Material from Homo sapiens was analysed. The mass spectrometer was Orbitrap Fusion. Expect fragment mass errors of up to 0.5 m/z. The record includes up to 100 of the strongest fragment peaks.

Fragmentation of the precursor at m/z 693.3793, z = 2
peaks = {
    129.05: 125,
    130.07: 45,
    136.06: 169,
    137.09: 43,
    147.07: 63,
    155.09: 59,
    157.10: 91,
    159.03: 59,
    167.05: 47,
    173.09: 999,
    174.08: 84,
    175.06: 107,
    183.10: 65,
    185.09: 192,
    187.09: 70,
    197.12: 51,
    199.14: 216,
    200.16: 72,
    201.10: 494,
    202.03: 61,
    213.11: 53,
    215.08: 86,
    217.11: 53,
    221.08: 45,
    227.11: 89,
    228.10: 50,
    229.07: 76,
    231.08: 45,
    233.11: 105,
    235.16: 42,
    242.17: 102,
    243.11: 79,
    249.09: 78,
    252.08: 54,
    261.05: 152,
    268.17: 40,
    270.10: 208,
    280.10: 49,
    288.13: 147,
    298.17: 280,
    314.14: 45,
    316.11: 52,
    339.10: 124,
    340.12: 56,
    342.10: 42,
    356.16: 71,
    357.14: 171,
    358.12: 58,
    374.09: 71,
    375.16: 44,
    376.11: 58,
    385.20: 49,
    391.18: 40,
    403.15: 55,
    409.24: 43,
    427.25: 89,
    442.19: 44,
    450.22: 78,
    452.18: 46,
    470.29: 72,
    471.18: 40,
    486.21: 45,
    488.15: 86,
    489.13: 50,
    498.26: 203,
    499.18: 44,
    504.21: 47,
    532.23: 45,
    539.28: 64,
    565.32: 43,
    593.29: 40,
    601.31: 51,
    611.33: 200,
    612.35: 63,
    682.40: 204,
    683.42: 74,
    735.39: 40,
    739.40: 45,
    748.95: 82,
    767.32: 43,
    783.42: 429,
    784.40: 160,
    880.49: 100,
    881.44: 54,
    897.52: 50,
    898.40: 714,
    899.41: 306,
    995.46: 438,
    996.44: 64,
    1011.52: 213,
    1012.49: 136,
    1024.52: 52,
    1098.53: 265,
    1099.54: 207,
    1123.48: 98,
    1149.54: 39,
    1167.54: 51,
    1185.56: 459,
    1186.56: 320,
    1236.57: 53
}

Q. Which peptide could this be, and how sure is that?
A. SLSSLDTALAELR(+10), almost certain

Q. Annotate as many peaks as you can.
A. y1-H2O+ (167.05), a2+ (173.09), b2-H2O+ (183.10), y1+ (185.09), b2+ (201.10), b3-H2O+ (270.10), b3+ (288.13), y2+ (298.17), b4-H2O+ (357.14), b4-H2O+ isotope (358.12), b4+ (375.16), y3-H2O+ (409.24), y3+ (427.25), b5-H2O+ (470.29), b5+ (488.15), y4+ (498.26), y4+ isotope (499.18), y5+ (611.33), y5+ isotope (612.35), y6+ (682.40), y6+ isotope (683.42), y7+ (783.42), y7+ isotope (784.40), y8-H2O+ (880.49), y8+ (898.40), y8+ isotope (899.41), y9+ (1011.52), y9+ isotope (1012.49), y10+ (1098.53), y10+ isotope (1099.54), y11-H2O+ (1167.54), y11+ (1185.56), y11+ isotope (1186.56)